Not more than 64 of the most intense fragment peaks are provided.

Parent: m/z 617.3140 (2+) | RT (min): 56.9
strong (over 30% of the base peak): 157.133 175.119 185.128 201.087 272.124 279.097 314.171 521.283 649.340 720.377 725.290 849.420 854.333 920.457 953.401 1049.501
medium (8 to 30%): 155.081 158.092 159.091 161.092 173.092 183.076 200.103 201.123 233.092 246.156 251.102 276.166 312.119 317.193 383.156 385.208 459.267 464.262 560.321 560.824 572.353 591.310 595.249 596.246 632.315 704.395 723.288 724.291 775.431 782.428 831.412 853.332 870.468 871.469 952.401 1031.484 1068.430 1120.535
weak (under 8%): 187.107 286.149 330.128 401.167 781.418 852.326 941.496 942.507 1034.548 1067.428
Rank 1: LAEAEAQGFAAR (secure)
Molecular formula: C53H84N16O18
Protein match: Xanthine dehydrogenase family protein, large subunit (SPO3019, Q5LP33)
Precursor neutral mass: 1232.613 Da
Stretches of unproven order: none
Fragment ions: y1 = 175.119; y2 = 246.156; y3 = 317.193; y4 = 464.262; y5 = 521.283; y6 = 649.340; y7 = 720.377; y8 = 849.420; y9 = 920.457; y10 = 1049.501; y11 = 1120.535; b2 = 185.128; b3 = 314.171; b4 = 385.208; y1-NH3 = 158.092; y6-NH3 = 632.315; y8-H2O = 831.412; y10-H2O = 1031.484; a2 = 157.133; int(AE-CO) = 173.092; int(AE-H2O) = 183.076; int(AQ) = 200.103; int(AE) = 201.087; int(AEA) = 272.124; int(EAE-H2O) = 312.119; int(EAE) = 330.128; int(AEAE) = 401.167

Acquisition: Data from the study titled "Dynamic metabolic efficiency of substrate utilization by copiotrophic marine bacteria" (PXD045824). Species in the dataset: Alteromonas macleodii and Ruegeria pomeroyi DSS-3. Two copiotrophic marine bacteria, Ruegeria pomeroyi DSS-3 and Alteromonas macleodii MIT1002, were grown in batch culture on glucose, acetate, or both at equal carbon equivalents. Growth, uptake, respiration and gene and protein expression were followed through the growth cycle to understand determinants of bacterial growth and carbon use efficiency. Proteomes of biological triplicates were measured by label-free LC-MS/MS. Proteolysis: trypsin. Mass spectrometer: Orbitrap Fusion.